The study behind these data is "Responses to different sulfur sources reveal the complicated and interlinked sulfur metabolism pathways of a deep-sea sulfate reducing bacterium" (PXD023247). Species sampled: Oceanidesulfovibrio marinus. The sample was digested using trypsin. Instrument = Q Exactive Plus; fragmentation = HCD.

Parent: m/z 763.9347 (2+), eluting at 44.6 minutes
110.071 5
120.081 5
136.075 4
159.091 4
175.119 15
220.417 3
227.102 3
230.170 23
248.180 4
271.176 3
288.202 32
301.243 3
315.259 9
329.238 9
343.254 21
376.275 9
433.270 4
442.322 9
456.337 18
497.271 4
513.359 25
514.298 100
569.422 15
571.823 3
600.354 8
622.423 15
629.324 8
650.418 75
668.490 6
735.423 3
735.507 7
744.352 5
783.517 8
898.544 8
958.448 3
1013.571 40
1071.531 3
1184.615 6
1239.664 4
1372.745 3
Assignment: (tmt)-ILIVDDDPEIR
ID confidence: almost certain
Molecular formula: C65[13C]4H116N15[15N]O22 | Matched intensity: 63% | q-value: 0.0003 | Protein match: Sigma-54-dependent Fis family transcriptional regulator (DQK91_10480, A0A6P1ZGY1) | Taxon: Oceanidesulfovibrio marinus | Stretches of unproven order: P8-E9
Matched peaks: 175.119 is y1, 288.202 is y2, 514.298 is y4, 629.324 is y5, 744.352 is y6, 958.448 is y8, 1071.531 is y9, 1184.615 is y10, 343.254 is b1, 456.337 is b2, 569.422 is b3, 668.490 is b4, 783.517 is b5, 898.544 is b6, 1013.571 is b7, 1239.664 is b9, 271.176 is y2-NH3, 497.271 is y4-NH3, 315.259 is a1, 227.102 is internal PE, 230.170 is whole tag